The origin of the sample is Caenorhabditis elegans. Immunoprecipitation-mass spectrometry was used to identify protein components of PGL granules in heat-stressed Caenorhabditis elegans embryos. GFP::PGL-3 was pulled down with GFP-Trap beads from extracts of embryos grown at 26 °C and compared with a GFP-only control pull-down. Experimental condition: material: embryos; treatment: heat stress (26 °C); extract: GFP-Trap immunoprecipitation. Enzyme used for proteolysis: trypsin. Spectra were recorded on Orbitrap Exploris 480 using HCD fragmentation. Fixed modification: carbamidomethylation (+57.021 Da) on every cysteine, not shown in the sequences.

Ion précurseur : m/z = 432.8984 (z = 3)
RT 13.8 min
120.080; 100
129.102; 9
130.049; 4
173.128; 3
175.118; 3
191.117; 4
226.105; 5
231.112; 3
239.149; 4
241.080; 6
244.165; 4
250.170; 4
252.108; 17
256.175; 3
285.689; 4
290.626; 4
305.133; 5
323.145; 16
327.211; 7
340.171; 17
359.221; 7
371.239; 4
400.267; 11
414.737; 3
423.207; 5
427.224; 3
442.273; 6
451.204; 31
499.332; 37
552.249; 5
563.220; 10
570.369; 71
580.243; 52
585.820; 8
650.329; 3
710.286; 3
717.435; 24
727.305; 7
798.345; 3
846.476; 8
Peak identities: {"y2": 244.165, "y3": 400.267, "y4": 499.332, "y4^2": 250.170, "y5": 570.369, "y5^2": 285.689, "y6": 717.435, "y6^2": 359.221, "y7": 846.476, "b2": 252.108, "b3": 323.145, "b4": 451.204, "b4^2": 226.105, "b5": 580.243, "b5^2": 290.626, "b6": 727.305, "b7": 798.345, "y1-H2O": 129.102, "y7-H2O^2": 414.737, "b3-H2O": 305.133, "b5-NH3": 563.220, "b6-NH3": 710.286, "a4": 423.207, "a5": 552.249, "p-NH3^3": 427.224, "int VR": 256.175, "int AVR": 327.211, "imm F": 120.080}
Top hit: HNAQEFAVRPK
P(correct): 0.99
Other possibilities: nothing close
Formula: C57H89N19O16
Theoretical neutral mass: 1295.6735 Da
Precursor error: -0.1 ppm
Share of listed intensity explained: 88%
Cleavages seen: 8 of 10
Taxon: Caenorhabditis elegans
Observed mass: 1295.673 Da
Order not fixed by the main ion series: H1-N2, P10-K11